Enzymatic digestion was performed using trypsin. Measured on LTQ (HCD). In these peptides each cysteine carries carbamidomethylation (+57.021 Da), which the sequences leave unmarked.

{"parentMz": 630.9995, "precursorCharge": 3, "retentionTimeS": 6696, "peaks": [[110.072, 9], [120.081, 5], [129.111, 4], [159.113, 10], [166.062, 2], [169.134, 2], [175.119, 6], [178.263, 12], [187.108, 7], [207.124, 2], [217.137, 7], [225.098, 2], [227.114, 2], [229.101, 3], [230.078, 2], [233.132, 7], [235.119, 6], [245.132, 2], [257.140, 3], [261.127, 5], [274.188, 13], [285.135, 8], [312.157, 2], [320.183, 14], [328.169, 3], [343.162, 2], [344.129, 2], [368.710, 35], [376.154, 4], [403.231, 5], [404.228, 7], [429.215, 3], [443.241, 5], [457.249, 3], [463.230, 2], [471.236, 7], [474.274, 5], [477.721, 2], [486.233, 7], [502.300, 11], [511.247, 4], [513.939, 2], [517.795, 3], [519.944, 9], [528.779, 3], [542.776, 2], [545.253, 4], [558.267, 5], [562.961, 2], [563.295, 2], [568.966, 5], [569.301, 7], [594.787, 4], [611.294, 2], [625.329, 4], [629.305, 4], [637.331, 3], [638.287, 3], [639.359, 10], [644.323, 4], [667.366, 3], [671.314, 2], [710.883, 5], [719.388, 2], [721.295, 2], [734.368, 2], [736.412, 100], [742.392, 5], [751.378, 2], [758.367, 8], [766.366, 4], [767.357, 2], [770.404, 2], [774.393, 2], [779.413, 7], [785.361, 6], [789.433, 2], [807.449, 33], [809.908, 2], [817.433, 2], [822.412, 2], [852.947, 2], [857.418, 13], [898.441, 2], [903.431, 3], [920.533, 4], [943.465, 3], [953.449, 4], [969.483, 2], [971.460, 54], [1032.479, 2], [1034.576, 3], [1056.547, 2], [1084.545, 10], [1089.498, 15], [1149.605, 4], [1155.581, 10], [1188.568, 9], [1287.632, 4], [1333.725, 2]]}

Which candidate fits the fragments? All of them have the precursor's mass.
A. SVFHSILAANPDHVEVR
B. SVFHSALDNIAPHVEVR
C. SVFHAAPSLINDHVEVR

SVFHSALDNIAPHVEVR, labeled B. b and y ions matched to peaks: 15 for A, 31 for B and 12 for C.

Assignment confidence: 99%
Marked peaks:
- 110.072: H immonium
- 120.081: F immonium
- 159.113: a2
- 175.119: y1
- 187.108: b2
- 207.124: int. PH-CO
- 225.098: int. HS
- 227.114: b4-H2O++
- 230.078: int. DN
- 235.119: int. PH
- 257.140: int. FH-CO
- 274.188: y2
- 285.135: int. FH
- 320.183: y5++
- 343.162: int. LDN
- 368.710: y6++
- 403.231: y3
- 404.228: y7++
- 429.215: b8++
- 443.241: a4
- 463.230: int. PHVE
- 471.236: b4
- 477.721: b9-NH3++
- 486.233: b9++
- 502.300: y4
- 517.795: y9++
- 519.944: y14+++
- 542.776: b10++
- 558.267: b5
- 568.966: y15+++
- 569.301: y15+++ M+1
- 611.294: b6-H2O
- 625.329: parent-NH3+++
- 629.305: b6
- 639.359: y5
- 667.366: y12++
- 710.883: y13++
- 719.388: y6-NH3
- 736.412: y6
- 742.392: b7
- 770.404: y14-H2O++
- 779.413: y14++
- 789.433: y7-H2O
- 807.449: y7
- 852.947: y15++
- 857.418: b8
- 920.533: y8
- 943.465: a9
- 953.449: b9-H2O
- 971.460: b9
- 1034.576: y9
- 1056.547: a10
- 1084.545: b10
- 1149.605: y10
- 1155.581: b11
- 1333.725: y12